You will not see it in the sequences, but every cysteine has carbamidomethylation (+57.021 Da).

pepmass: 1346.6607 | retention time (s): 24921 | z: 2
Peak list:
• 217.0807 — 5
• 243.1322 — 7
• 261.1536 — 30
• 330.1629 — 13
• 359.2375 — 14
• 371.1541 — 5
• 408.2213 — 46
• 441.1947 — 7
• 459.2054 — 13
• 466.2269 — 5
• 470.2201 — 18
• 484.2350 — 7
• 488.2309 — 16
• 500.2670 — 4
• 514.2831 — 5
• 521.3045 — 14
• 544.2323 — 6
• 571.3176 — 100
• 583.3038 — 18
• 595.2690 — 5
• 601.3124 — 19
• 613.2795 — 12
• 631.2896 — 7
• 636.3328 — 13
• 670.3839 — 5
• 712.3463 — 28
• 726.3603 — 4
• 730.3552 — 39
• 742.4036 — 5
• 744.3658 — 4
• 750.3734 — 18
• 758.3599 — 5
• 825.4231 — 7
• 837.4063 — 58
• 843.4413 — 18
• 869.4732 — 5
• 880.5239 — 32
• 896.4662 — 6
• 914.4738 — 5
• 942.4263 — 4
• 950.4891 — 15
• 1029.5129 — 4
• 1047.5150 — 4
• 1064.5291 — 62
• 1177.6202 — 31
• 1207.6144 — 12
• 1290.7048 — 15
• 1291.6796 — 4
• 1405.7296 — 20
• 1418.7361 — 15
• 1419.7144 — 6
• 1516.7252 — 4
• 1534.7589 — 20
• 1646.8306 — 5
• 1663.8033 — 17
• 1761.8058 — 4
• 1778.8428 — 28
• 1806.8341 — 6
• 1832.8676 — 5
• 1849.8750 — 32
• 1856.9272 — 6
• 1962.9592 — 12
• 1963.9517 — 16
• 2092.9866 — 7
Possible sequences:
1) TAVSELEIADEEDIINLSNDIFNK, 99%
Modifications: none
Matched intensity: 69%
Cleavages seen: 18 of 23
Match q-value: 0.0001
Protein match: G protein-coupled receptor kinase (TRIADDRAFT_28308, B3S3B4)
Protein positions: 85-108
Order not fixed by the main ion series: T1-E5, N23-K24
Fragment matches: 217.0807 = internal SE, 243.1322 = internal EL, 261.1536 = y2, 330.1629 = internal SEL, 408.2213 = y3, 459.2054 = internal SELE, 470.2201 = b5-H2O, 488.2309 = b5, 521.3045 = y4, 583.3038 = b6-H2O, 601.3124 = b6, 636.3328 = y5, 712.3463 = b7-H2O, 730.3552 = b7, 750.3734 = y6, 825.4231 = b8-H2O, 837.4063 = y7, 843.4413 = b8, 896.4662 = b9-H2O, 914.4738 = b9, 950.4891 = y8, 1029.5129 = b10, 1047.5150 = y9-NH3, 1064.5291 = y9, 1177.6202 = y10, 1290.7048 = y11, 1405.7296 = y12, 1534.7589 = y13, 1663.8033 = y14, 1761.8058 = y15-NH3, 1778.8428 = y15, 1832.8676 = y16-NH3, 1849.8750 = y16, 1962.9592 = y17, 1963.9517 = y17 iso1
Probably co-isolated: VLLSICSLLCDPNPDDPLVPDIAR, charge 2, m/z 1346.69; its peaks: 359.2375 = y3, 571.3176 = y5, 670.3839 = y6, 880.5239 = y8

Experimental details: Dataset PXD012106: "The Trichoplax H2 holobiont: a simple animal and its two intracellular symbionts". The sample is from Trichoplax sp. H2. The sample: material: whole animals. Proteins were subjected to digestion with trypsin. Recorded with HCD fragmentation (instrument: Q Exactive).